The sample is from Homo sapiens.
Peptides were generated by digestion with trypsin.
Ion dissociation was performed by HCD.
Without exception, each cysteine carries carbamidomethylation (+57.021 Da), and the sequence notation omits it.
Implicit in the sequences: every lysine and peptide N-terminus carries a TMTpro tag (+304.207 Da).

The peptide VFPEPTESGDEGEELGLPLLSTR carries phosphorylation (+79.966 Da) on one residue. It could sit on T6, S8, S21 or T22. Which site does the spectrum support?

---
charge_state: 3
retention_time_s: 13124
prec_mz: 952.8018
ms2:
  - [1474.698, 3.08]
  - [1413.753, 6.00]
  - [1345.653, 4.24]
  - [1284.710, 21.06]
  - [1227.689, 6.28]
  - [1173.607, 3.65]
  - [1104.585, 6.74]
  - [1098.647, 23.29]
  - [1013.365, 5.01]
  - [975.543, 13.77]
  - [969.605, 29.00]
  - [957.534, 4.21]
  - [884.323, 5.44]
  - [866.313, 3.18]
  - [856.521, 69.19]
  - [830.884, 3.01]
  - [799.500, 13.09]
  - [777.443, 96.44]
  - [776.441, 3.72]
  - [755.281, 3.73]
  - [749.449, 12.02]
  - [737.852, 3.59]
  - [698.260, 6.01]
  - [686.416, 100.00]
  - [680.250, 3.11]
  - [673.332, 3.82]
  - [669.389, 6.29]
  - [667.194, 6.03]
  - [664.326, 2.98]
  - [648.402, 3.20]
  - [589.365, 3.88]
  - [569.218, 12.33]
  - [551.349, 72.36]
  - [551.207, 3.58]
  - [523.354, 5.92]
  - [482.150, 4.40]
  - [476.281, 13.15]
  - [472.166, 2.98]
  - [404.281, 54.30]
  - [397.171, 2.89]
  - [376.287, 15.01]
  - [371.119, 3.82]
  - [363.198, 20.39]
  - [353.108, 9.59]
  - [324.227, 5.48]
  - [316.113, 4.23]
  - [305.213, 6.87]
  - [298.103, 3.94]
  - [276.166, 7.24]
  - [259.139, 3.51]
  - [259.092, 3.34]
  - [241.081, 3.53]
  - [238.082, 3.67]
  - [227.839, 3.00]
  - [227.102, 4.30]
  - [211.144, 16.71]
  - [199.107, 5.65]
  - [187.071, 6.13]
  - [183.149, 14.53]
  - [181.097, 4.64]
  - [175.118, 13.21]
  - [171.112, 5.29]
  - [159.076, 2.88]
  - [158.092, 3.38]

On the basis of b_6+ at 975.543 and b_7+ at 1104.585, the site that fits is S8, not T6. When tested against y_6+ at 686.416, y_8+ at 856.521 and y_9+ at 969.605, the placement at S8 holds and the placement at S21 does not. y_6+ at 686.416, y_8+ at 856.521 and y_9+ at 969.605: consistent with S8, not with T22. VFPEPTES(ph)GDEGEELGLPLLSTR, modified at S8.

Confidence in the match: almost certain
Annotated peaks:
mz,ion
175.12,y_1+
276.17,y_2+
363.20,y_3+
476.28,y_4+
589.37,y_5+
686.42,y_6+
799.50,y_7+
856.52,y_8+
969.61,y_9+
1098.65,y_10+
1227.69,y_11+
1284.71,y_12+
1413.75,y_13+
404.28,b_1+
551.35,b_2+
648.40,b_3+
777.44,b_4+
975.54,b_6+
1104.59,b_7+
158.09,y_1-NH3+
259.14,y_2-NH3+
669.39,y_6-NH3+
957.53,b_6-H2O+
1173.61,b_8-H3PO4+
1345.65,b_10-H3PO4+
1474.70,b_11-H3PO4+
376.29,a_1+
523.35,a_2+
749.45,a_4+
159.08,internal EG-CO
171.11,internal LG
181.10,internal PT-H2O
183.15,internal LP-CO
187.07,internal EG
199.11,internal PT
211.14,internal LP
227.10,internal PE
241.08,internal EE-H2O
259.09,internal EE
298.10,internal EGE-H2O
316.11,internal EGE
324.23,internal LPL
667.19,internal PTES(ph)GD
305.21,cleaved tag